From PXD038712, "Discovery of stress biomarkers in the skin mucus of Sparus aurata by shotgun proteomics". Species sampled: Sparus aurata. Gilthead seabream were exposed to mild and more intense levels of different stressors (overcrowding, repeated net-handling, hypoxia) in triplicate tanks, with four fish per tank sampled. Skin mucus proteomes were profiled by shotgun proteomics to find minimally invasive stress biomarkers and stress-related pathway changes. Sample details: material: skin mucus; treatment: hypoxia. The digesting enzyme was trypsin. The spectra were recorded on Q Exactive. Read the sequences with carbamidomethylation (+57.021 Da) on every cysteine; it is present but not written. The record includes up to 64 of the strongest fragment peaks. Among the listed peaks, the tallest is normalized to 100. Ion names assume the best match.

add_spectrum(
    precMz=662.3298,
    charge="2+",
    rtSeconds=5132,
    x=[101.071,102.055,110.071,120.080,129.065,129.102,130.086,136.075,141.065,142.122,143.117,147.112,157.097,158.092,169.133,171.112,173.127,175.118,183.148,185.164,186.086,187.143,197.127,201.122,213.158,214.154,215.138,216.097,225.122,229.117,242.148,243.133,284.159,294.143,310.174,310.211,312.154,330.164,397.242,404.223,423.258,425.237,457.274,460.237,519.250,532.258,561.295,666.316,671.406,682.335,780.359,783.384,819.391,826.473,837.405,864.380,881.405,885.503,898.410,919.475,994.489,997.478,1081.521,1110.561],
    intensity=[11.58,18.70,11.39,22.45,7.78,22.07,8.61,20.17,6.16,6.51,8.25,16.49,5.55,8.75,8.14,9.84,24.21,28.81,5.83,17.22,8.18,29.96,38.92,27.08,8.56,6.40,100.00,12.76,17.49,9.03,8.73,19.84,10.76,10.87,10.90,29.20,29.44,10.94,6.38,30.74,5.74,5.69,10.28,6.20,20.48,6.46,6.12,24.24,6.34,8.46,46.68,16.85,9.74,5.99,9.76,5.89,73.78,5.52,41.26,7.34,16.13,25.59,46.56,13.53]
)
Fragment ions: 175.12 y1 +R, 404.22 y3 +TQ, 519.25 y4 +D, 666.32 y5 +F, 780.36 y6 +N, 881.41 y7 +T, 994.49 y8 +L, 1081.52 y9 +S, 243.13 b2 +EL, 330.16 b3 +S, 158.09 y1-NH3, 864.38 y7-NH3, 532.26 y9-H2O++, 225.12 b2-H2O, 312.15 b3-H2O, 425.24 b4-H2O, 102.06 a1, 215.14 a2, 173.13 LS-CO internal, 201.12 LS internal, 216.10 TN internal, 101.07 Imm-Q, 120.08 Imm-F
Match: ELSLTNFDTQR, probability 99%
Modifications: none | Formula: C56H90N16O21 | Precursor error: -1.2 ppm | Bond coverage: 8 of 10 | Organism: Sparus aurata | Order taken from the database: E1-L2, T9-Q10
Probably co-isolated: LTLVDTGSDIYK/2 at m/z 662.85, with 147.11 y1, 310.17 y2, 423.26 y3, 682.34 y6, 783.38 y7, 898.41 y8, 997.48 y9, 1110.56 y10